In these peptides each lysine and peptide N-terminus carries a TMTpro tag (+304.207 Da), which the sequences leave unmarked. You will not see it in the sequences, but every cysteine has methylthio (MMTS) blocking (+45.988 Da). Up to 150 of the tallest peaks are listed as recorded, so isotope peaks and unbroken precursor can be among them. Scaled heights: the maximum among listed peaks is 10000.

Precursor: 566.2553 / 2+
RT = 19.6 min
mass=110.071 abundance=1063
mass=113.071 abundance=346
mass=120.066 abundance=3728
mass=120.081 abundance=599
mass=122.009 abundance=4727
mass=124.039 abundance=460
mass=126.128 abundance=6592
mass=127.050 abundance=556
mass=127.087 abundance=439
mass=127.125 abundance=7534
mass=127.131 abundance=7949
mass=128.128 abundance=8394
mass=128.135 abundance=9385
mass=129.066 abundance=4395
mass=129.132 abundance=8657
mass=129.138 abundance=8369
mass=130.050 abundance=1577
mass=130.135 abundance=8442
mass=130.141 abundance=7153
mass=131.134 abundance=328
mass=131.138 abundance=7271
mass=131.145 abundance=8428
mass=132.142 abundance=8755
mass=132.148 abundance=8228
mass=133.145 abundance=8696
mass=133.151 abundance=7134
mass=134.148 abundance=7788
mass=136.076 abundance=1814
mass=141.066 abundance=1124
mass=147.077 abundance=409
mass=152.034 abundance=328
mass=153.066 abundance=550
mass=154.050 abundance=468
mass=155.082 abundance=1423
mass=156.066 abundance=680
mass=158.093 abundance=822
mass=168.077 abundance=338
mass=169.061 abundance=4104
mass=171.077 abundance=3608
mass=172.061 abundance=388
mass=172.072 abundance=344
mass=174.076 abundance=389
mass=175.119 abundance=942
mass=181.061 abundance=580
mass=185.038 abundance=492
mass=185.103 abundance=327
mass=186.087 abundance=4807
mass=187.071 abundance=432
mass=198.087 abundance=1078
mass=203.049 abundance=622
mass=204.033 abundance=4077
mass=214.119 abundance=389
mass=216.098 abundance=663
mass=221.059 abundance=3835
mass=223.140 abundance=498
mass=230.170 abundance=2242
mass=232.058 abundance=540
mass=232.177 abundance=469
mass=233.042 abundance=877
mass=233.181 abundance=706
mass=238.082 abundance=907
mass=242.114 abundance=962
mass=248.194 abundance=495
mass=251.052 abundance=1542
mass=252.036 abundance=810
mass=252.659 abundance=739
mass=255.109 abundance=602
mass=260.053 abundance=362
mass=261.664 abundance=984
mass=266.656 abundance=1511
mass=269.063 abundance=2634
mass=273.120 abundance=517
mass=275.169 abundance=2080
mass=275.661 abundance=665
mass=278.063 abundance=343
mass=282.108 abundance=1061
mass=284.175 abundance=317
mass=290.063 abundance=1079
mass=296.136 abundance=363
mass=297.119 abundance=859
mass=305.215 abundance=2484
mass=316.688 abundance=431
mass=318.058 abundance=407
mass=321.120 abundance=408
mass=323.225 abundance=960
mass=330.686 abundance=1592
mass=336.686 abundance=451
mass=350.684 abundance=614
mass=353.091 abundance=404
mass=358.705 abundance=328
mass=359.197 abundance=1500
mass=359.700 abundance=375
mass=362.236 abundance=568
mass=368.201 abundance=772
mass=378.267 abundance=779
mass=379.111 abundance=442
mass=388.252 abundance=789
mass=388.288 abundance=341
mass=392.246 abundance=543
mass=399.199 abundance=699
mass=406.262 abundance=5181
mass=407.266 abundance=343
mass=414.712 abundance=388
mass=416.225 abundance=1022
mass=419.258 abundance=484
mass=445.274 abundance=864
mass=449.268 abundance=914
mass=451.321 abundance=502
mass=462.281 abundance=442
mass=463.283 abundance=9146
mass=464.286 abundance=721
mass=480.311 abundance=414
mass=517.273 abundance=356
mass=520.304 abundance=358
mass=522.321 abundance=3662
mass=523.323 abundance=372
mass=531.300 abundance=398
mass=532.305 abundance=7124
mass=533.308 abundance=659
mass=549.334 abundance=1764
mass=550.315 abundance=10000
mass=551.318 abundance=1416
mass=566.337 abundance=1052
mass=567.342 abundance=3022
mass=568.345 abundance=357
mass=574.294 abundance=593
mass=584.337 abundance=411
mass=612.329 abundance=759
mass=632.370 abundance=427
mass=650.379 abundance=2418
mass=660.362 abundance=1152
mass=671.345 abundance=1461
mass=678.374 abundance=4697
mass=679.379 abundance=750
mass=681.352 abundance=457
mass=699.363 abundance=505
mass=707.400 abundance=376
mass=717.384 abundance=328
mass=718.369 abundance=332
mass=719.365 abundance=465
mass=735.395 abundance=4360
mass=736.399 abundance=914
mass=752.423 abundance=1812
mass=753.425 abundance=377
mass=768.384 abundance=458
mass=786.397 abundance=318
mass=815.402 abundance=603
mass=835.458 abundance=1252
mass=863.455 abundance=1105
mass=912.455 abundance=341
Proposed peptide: TGSQGQCT - 99%
PTMs: only the fixed ones | Formula: C37[13C]7H75N11[15N]2O17S2 | Monoisotopic mass: 1130.5021 Da | Error: -5.3 ppm | Intensity explained: 67% | Protein: Small ribosomal subunit protein eS28 (RPS28, P62857) | Location: 21-28 | Protein's organism: Homo sapiens | Neutral mass: 1130.496 Da | Stretches of unproven order: none
Peak assignments: 120.066 y1, 269.063 y2, 406.262 b1, 463.283 b2, 550.315 b3, 678.374 b4, 735.395 b5, 863.455 b6, 251.052 y2-H2O, 379.111 y3-H2O, 445.274 b2-H2O, 532.305 b3-H2O, 660.362 b4-H2O, 717.384 b5-H2O, 718.369 b5-NH3, 378.267 a1, 522.321 a3, 650.379 a4, 707.400 a5, 835.458 a6, 255.109 GSQ-H2O internal, 273.120 GSQ internal, 305.215 whole tag, 126.128 reporter, 127.125 reporter, 127.131 reporter, 128.128 reporter, 128.135 reporter, 129.132 reporter, 129.138 reporter, 130.135 reporter, 130.141 reporter, 131.134 reporter, 131.138 reporter, 131.145 reporter, 132.142 reporter, 132.148 reporter, 133.145 reporter, 133.151 reporter, 134.148 reporter, 407.266 b1 13C, 464.286 b2 13C, 523.323 a3 13C, 533.308 b3-H2O 13C, 551.318 b3 13C, 679.379 b4 13C, 736.399 b5 13C

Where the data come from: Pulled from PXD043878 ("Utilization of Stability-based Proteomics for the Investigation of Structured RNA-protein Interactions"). Source species: Homo sapiens. Sample details: strain: LNCaP; material: nuclear lysate. The digesting enzyme was trypsin. Data were collected with HCD fragmentation on Orbitrap Exploris 480.